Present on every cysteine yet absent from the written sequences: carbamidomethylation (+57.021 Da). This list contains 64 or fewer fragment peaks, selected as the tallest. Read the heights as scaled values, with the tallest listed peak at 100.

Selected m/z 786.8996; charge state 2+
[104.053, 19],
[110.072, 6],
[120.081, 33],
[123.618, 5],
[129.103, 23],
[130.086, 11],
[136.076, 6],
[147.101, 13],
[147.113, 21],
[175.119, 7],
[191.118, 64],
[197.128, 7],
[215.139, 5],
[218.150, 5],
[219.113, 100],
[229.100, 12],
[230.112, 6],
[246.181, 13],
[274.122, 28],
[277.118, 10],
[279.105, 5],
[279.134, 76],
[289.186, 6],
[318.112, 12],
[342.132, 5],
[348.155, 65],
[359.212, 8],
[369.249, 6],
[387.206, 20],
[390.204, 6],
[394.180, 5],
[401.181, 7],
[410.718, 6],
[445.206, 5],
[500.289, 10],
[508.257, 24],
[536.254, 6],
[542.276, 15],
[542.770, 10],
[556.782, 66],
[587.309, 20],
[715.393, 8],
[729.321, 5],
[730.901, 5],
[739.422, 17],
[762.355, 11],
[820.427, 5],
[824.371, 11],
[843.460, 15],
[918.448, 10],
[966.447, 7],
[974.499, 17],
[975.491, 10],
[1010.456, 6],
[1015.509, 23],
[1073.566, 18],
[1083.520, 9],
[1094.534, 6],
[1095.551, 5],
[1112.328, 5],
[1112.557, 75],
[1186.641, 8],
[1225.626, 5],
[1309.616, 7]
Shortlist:
- AFELPPGVTQEDAAK (confident)
Mods: none
Formula: C70H109N17O24
Theoretical neutral mass: 1571.7831 Da
Error: +1.0 ppm
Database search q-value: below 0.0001
Taxon: Chlamydomonas reinhardtii
Precursor neutral mass: 1571.785 Da
Residues whose order the peaks leave open: A1-F2, G7-V8, T9-D12
Labelled peaks:
- 120.081: immonium F
- 129.103: y1-H2O
- 130.086: y1-NH3
- 147.113: y1
- 191.118: a2
- 218.150: y2
- 219.113: b2
- 230.112: internal TQ
- 277.118: internal FE
- 289.186: y3
- 348.155: b3
- 390.204: internal FEL
- 508.257: y10++
- 556.782: y11++
- 762.355: y7
- 918.448: y9
- 1015.509: y10
- 1094.534: y11-H2O
- 1112.557: y11

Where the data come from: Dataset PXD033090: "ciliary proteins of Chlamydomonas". Source species: Chlamydomonas reinhardtii. The study asks how different transition zone proteins control the protein composition of cilia in Chlamydomonas reinhardtii. Cilia were isolated from wild type and three transition zone mutants (tctn1, cep290, nphp4) and profiled by label-free proteomics. Recorded for this sample: strain: 21gr (CC-1690, mt+); genotype: wild type; material: cilia. The proteins were cleaved with trypsin. Fragmentation was carried out by HCD, with Q Exactive HF as the instrument.